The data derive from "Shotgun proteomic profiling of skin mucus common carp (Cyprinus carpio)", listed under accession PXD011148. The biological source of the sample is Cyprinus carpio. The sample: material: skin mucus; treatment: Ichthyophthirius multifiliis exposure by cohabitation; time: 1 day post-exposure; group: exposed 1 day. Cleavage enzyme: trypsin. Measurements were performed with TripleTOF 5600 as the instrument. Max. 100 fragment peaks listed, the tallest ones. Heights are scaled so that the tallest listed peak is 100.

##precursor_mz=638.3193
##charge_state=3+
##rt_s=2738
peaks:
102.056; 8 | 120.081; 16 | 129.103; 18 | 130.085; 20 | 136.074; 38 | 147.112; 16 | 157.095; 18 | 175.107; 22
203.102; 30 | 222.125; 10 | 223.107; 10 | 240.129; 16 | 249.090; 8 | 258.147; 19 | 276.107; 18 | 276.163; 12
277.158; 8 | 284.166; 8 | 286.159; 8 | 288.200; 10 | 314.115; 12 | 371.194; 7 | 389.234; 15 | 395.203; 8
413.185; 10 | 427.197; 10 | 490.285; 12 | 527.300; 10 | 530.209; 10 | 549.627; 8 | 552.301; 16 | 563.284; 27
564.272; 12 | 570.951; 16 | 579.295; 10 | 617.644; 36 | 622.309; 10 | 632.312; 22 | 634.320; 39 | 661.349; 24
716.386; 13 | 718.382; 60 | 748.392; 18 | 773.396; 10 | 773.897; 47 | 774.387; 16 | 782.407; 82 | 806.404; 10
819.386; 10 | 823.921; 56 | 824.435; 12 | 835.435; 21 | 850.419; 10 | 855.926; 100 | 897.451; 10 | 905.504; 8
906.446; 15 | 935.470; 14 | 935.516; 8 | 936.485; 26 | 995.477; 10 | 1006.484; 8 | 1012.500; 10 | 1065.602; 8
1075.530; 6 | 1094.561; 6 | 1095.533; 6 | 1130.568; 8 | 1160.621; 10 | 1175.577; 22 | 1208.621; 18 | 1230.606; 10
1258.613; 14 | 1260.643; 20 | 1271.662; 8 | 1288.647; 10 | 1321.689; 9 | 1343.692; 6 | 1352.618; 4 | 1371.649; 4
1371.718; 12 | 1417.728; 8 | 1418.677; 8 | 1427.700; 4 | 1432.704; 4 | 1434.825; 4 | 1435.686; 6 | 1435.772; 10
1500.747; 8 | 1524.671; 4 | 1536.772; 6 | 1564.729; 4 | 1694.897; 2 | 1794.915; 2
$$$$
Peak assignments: 147.11 y1+ +K, 389.23 y3+ +LE, 552.30 y4+ +Y, 490.29 y8++, 1208.62 y10+ +ND, 1321.69 y11+ +L, 661.35 y11++, 1435.77 y12+ +N, 718.38 y12++, 782.41 y13++ +Q, 855.93 y14++ +M(ox), 570.95 y14+++, 906.45 y15++ +T, 203.10 b2+ +TT, 819.39 b14++, 129.10 y1-H2O+, 130.09 y1-NH3+, 258.15 y2-H2O+, 622.31 y5-NH3+, 1417.73 y12-H2O+, 773.40 y13-H2O++, 773.90 y13-NH3++, 823.92 y14-CH4SO++, 897.45 y15-H2O++, 175.11 a2+, 632.31 precursor-H2O+++, 249.09 internal TM(ox), 102.06 immonium E, 136.07 immonium Y
Candidate sequences:
* TTM(ox)QNLNDRLASYLEK - very strong, 99%
Modified residues: oxidation on M3; Molecular formula: C80H133N23O29S; Calculated mass: 1911.9360 Da; Precursor error: +0.0 ppm; Matched intensity: 50%; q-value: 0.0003; Protein: Keratin, type I cytoskeletal 19-like (LOC109047303, A0A8C2CX00); Organism: Cyprinus carpio; Precursor neutral mass: 1911.936 Da